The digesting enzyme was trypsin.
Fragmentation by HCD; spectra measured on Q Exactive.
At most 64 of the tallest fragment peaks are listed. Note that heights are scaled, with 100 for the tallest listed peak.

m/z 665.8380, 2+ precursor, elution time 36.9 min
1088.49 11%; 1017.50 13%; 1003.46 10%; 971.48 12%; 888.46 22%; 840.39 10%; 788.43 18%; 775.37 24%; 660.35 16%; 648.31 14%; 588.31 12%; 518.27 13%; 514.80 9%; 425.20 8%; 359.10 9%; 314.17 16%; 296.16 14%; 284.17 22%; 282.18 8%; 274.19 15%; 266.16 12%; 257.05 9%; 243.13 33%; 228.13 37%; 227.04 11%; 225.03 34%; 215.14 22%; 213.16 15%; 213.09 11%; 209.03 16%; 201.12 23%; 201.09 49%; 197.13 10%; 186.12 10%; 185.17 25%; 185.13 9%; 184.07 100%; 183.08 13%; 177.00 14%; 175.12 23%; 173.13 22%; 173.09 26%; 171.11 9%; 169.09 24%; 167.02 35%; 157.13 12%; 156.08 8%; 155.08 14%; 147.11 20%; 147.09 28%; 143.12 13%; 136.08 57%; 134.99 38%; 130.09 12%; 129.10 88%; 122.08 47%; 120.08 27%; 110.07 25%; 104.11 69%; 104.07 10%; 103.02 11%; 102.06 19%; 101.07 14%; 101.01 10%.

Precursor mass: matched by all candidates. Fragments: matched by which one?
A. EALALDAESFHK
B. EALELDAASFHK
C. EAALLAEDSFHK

Candidate B: EALELDAASFHK.

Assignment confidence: 99%
Fragment assignments: y1-H2O at 129.10, b2 at 201.09, immonium F at 120.08, a2 at 173.09, immonium H at 110.07, y7 at 775.37, y2 at 284.17, y8 at 888.46, y1 at 147.11, a1 at 102.06, y6 at 660.35, b3 at 314.17, b3-H2O at 296.16, y9 at 1017.50, b2-H2O at 183.08, y4 at 518.27, y2-H2O at 266.16, y1-NH3 at 130.09, b4-H2O at 425.20